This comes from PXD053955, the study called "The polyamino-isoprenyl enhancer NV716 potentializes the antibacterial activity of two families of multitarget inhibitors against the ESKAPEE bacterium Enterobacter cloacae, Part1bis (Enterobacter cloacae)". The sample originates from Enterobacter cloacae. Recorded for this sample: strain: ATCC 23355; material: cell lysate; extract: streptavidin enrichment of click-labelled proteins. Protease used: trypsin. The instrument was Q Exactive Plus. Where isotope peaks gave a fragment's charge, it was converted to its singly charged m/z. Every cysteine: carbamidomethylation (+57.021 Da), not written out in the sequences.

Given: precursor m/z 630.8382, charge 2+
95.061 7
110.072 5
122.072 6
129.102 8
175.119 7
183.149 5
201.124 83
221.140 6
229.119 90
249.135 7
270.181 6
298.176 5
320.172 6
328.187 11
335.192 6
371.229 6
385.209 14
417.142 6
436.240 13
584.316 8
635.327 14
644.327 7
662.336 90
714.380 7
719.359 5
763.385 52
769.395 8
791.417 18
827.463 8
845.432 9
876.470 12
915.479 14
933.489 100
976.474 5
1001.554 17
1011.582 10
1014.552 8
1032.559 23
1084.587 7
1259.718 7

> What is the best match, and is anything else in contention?
DLVGLTPETTSK
Assignment confidence: 99%

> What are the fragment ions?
{"933.489": "y9", "229.119": "b2", "662.336": "y6", "201.124": "a2", "763.385": "y7", "1032.559": "y10", "385.209": "b4", "915.479": "y9-H2O", "436.240": "y4", "876.470": "y8", "328.187": "b3", "1014.552": "y10-H2O", "129.102": "y1-H2O", "644.327": "y6-H2O", "371.229": "internal VGLT", "335.192": "y3", "270.181": "internal LVG"}

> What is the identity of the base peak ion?
The ion at m/z 933.489 is y9, corresponding to the last 9 residues (GLTPETTSK), charge 1+.

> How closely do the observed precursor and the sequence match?
Theory gives m/z 630.8377; the error is then +0.8 ppm.